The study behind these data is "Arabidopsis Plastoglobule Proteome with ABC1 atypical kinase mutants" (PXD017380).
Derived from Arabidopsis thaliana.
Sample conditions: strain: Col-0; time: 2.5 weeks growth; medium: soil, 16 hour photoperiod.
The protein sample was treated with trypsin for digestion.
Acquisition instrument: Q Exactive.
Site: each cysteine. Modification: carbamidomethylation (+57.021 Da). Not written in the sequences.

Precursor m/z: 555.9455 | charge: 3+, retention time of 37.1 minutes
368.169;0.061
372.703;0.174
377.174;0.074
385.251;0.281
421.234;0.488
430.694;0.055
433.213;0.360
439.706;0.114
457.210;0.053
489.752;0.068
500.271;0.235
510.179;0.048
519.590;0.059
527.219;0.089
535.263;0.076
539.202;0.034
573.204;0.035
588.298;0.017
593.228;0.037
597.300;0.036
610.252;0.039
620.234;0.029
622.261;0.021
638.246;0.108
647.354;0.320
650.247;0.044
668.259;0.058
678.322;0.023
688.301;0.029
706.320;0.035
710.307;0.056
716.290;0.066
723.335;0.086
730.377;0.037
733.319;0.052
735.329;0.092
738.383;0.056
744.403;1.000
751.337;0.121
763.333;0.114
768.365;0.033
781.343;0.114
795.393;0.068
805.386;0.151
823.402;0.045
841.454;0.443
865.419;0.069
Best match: unidentified